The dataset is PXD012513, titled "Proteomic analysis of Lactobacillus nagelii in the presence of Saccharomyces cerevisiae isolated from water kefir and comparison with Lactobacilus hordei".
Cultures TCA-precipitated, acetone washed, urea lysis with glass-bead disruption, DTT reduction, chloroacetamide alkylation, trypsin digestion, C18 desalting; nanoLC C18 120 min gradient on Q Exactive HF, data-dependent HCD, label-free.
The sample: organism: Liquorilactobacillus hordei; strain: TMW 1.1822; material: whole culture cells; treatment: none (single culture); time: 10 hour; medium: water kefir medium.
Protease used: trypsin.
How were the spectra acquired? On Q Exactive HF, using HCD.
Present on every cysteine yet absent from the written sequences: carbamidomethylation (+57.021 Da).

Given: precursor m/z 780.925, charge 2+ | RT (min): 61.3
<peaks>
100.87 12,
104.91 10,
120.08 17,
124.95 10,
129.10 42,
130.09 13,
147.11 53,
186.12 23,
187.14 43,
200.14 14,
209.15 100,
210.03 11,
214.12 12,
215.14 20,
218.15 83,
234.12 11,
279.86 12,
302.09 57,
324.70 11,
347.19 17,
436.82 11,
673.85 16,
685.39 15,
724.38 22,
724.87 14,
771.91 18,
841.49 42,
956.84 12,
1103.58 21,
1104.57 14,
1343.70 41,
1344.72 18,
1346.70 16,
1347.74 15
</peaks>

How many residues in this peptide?
Residue count: 14.

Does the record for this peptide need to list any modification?
The answer is no.

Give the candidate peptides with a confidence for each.
  LTGSVFDRPQLEAK | 99%

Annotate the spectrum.
120.08  F immonium
129.10  y1-H2O
130.09  y1-NH3
147.11  y1
187.14  a2
200.14  y2-H2O
215.14  b2
218.15  y2
347.19  y3
673.85  y12++
685.39  y6
724.38  y13++
771.91  p-H2O++
841.49  y7
1103.58  y9
1343.70  b12
1346.70  y12

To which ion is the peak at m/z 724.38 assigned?
Identity of m/z 724.38: y13++ - the last 13 residues (TGSVFDRPQLEAK), charge 2+.